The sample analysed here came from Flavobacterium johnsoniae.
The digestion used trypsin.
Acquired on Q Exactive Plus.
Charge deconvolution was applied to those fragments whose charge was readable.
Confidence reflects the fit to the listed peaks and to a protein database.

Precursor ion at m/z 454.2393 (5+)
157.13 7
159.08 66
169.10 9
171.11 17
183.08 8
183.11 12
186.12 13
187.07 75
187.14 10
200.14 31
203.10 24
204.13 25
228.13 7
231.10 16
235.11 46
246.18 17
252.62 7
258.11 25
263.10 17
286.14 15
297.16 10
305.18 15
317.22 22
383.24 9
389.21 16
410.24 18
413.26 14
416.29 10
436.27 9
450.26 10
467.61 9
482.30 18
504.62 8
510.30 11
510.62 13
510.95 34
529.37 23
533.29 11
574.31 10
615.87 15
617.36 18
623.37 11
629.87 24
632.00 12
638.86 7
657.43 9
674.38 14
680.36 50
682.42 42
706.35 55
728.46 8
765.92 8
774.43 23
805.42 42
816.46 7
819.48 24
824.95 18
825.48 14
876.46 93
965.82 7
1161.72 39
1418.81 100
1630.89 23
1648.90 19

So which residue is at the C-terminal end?
Lysine, symbol K.

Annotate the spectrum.
246.18 (y2 +VK), 383.24 (y3 +H), 482.30 (y4 +V), 682.42 (y6 +TV), 819.48 (y7 +H), 410.24 (y7^2+), 1161.72 (y10 +KTI), 638.86 (y11^2+ +D), 674.38 (y12^2+ +A), 1418.81 (y13 +A), 774.43 (y14^2+ +E), 1648.90 (y15 +T), 824.95 (y15^2+), 187.07 (b2 +GE), 258.11 (b3 +A), 629.87 (y11-18^2+), 765.92 (y14-17^2+), 1630.89 (y15-18), 159.08 (a2), 171.11 (int(AV)), 203.10 (int(TE-28)), 231.10 (int(TE)), 235.11 (int(DF-28)), 263.10 (int(DF)), 286.14 (int(AVD))

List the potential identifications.
GEAVDFTEAADKTIHTVVHVK
Reliability: near certain, 99%
Lower-ranked matches: none

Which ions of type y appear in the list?
y2, y3, y4, y6, y7, y10, y11, y12, y13, y14 and y15.

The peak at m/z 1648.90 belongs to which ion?
That's y15 at m/z 1648.90, in other words the last 15 residues (TEAADKTIHTVVHVK), charge 1+.